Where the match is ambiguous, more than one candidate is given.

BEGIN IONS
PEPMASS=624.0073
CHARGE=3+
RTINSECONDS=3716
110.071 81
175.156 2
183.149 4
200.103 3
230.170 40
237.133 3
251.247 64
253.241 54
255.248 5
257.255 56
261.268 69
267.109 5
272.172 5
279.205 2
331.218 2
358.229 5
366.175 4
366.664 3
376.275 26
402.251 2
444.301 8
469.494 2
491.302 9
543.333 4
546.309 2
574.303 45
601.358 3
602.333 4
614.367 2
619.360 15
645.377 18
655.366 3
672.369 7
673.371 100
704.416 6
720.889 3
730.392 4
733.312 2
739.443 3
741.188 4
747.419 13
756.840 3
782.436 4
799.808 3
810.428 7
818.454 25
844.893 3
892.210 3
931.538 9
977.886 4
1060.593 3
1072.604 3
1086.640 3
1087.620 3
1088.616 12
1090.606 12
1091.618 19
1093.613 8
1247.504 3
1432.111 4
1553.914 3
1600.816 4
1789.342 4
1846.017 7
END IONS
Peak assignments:
673.371 → b4
110.071 → Imm-H
574.303 → b3
230.170 → cleaved tag
376.275 → y1
818.454 → y5
645.377 → a4
619.360 → y3
747.419 → y4
491.302 → y2
931.538 → y6
810.428 → b5
358.229 → b1
267.109 → int HE
730.392 → y4-NH3
782.436 → a5
602.333 → y3-NH3
366.175 → int EVH
237.133 → int VH
655.366 → b4-H2O
200.103 → int AQ
546.309 → a3
Possible sequences:
1. [TMT6plex]-QSEVHEIAQQDK[TMT6plex] | almost certain, 99%
Formula: C74[13C]8H134N20[15N]2O27; Monoisotopic mass: 1868.9998 Da; Mass error: +0.2 ppm; Intensity explained: 51%; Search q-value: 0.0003; Source protein: non-specific serine/threonine protein kinase (MGAL_10B030722, A0A8B6GUF9); Protein's organism: Mytilus galloprovincialis

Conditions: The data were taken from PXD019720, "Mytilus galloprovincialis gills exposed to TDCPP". organism=Mytilus galloprovincialis. The sample: run type: fraction series; material: gills; mixed conditions: control, solvent control (acetone) and TDCPP 10 µg/L at 7 and 28 days; extract: high pH reversed-phase peptide fraction; fraction: fraction 4. Digest: trypsin. The mass spectrometer used for acquisition was LTQ Orbitrap Elite.